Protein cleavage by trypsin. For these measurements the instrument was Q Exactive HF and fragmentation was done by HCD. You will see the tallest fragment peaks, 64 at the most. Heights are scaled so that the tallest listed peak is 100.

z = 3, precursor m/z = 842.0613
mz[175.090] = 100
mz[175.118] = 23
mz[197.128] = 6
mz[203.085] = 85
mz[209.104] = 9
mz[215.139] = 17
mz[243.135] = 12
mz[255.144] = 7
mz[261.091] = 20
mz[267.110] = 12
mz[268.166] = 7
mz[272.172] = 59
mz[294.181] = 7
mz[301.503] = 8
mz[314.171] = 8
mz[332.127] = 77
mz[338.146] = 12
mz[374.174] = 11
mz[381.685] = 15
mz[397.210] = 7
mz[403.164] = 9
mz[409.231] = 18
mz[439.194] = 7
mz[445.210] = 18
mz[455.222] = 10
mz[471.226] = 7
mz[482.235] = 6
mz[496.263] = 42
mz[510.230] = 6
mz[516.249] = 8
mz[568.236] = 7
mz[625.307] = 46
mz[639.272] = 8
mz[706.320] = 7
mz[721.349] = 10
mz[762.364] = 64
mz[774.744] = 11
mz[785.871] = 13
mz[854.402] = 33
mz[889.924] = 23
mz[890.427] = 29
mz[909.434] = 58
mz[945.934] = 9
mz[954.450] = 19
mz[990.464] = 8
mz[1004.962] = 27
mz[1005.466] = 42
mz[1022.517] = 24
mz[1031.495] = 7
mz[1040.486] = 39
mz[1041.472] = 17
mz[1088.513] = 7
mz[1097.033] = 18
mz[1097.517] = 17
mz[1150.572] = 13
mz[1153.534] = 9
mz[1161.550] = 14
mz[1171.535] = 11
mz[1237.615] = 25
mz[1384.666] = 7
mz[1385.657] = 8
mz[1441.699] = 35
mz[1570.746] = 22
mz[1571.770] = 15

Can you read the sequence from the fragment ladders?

The 3+ precursor ion, m/z 842.0613, has neutral mass 2523.162 Da.

Reading the y ions from the C-terminus, with water plus a proton (19.018) as the start:
y1 175.118: +156.100 = R
y2 272.172: +97.054 = P
y3 409.231: +137.059 = H
y4 496.263: +87.032 = S
y5 625.307: +129.044 = E
y6 762.364: +137.057 = H
y7 909.434: +147.070 = F
y8 1022.517: +113.083 = L/I
y9 1150.572: +128.055 = Q
y10 1237.615: +87.043 = S
y11 1384.666: +147.051 = F
y12 1441.699: +57.033 = G
y13 1570.746: +129.047 = E
Step from the last y ion to MH+: 953.42 = a gap (residues unknown)

b series read N-terminus first; origin at a proton (1.007):
b2 203.085: +202.078 = possibly A + M, or D + S, or T + T
b3 332.127: +129.042 = E
b4 445.210: +113.083 = L/I
b5 516.249: +71.039 = A

Joining the ladders at b 516.249 and y 1570.746: 438.18 = a gap (residues unknown)

Partial sequence: <202.078>ELA<438.18>EGFSQLFHESHPR. L = Leu or Ile.

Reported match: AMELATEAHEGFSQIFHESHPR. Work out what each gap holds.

202.078 Da is AM, whose residues add up to 202.078.
438.18 Da is TEAH, whose residues add up to 438.186.
Peptide mass: 2523.160 Da (calculated).

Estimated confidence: high, 99%
Labelled peaks: [(175.090, "a2"), (203.085, "b2"), (332.127, "b3"), (762.364, "y6"), (272.172, "y2"), (909.434, "y7"), (625.307, "y5"), (1005.466, "y17++ isotope"), (496.263, "y4"), (1040.486, "y18++"), (1441.699, "y12"), (854.402, "y14++"), (890.427, "y15++ isotope"), (1004.962, "y17++"), (1237.615, "y10"), (1022.517, "y8"), (889.924, "y15++"), (175.118, "y1"), (1570.746, "y13"), (261.091, "internal ME"), (445.210, "b4"), (1097.033, "y19++"), (409.231, "y3"), (215.139, "internal EL-CO"), (381.685, "y6++"), (1161.550, "y20++"), (785.871, "y13++"), (1150.572, "y9"), (267.110, "internal HE"), (243.135, "internal EL"), (338.146, "internal EAH"), (374.174, "internal MEL"), (721.349, "y12++"), (455.222, "y7++"), (209.104, "internal AH"), (945.934, "y16-NH3++"), (314.171, "internal ELA"), (516.249, "b5"), (1031.495, "y18-H2O++"), (1384.666, "y11"), (439.194, "internal TEAH"), (255.144, "y2-NH3"), (1088.513, "y19-NH3++")]